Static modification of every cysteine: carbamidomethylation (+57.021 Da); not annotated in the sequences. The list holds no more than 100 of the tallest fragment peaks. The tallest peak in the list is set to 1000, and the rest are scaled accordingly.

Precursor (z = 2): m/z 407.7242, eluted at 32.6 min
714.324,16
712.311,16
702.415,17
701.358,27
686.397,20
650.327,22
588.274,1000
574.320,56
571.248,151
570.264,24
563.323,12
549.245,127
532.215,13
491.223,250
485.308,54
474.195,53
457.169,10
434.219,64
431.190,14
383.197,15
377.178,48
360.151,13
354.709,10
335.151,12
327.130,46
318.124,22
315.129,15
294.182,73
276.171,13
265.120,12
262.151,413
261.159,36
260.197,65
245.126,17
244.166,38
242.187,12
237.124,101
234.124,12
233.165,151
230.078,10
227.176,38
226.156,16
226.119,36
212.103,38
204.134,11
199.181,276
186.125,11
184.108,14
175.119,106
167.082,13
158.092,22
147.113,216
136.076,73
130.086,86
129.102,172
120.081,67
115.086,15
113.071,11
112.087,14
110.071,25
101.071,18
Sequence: ILPNDSR (99%)
Chemical formula: C34H59N11O12
Precursor error: -0.8 ppm
Matched intensity: 59%
Bonds covered: 6 of 6
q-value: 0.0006
Protein: Sperm-associated antigen 6 (g.19714, A0A1B6F7E2)
Neutral mass: 813.434 Da
Peak assignments: [(112.087, "Imm-R-NH3"), (158.092, "y1-NH3+"), (175.119, "y1+"), (184.108, "internal PN-CO"), (199.181, "a2+"), (212.103, "internal PN"), (227.176, "b2+"), (230.078, "internal ND"), (245.126, "y2-NH3+"), (262.151, "y2+"), (327.130, "internal PND"), (360.151, "y3-NH3+"), (377.178, "y3+"), (474.195, "y4-NH3+"), (491.223, "y4+"), (570.264, "y5-H2O+"), (571.248, "y5-NH3+"), (588.274, "y5+"), (701.358, "y6+")]

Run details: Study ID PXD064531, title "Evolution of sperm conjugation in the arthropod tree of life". Spermatostyles microdissected from seminal vesicles, sperm removed, solubilised in Laemmli buffer, separated by SDS-PAGE into 4 slices, in-gel trypsin digestion; nanoLC C18 90 min gradient on Orbitrap Fusion Lumos, data-dependent top-20 CID MS/MS. Sample details: organism: Cuerna striata; material: spermatostyles (pooled from several males); extract: SDS-PAGE gel slice, in-gel tryptic digest; fraction: gel slice 2. Digested with trypsin. Instrument used: Orbitrap Fusion Lumos.